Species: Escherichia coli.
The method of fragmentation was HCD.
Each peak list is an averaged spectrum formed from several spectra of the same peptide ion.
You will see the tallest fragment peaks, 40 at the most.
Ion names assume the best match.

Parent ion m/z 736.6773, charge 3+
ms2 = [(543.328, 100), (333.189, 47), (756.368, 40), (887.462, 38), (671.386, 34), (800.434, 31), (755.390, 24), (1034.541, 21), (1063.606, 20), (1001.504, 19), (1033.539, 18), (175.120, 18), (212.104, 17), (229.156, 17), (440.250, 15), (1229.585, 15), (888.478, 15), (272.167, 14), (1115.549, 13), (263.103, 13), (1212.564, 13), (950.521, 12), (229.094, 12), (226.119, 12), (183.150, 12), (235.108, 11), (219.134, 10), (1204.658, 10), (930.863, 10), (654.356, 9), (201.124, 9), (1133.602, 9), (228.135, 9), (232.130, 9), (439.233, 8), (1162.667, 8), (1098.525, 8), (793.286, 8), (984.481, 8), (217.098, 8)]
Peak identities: y1 at 175.120, y3 at 333.189, y5 at 543.328, y5²⁺ at 272.167, y6 at 671.386, y7 at 800.434, y8 at 887.462, y9 at 1001.504, y10 at 1115.549, y11 at 1229.585, b2 at 263.103, y6-NH3 at 654.356, y9-NH3 at 984.481, y10-NH3 at 1098.525, y11-NH3 at 1212.564, a2 at 235.108, internal QP at 226.119, internal LN at 228.135, internal NN at 229.094, y8+i at 888.478
Proposed peptides:
  FDGNAC[Methylthio]VLLNNNSEQPIGTR [99%]
Chemical formula: C91H146N28O32S2
Explained intensity: 61%
Backbone bonds with an ion: 10 of 19
From protein: Large ribosomal subunit protein uL14 (rplN, P0ADY3)
Location: 79-98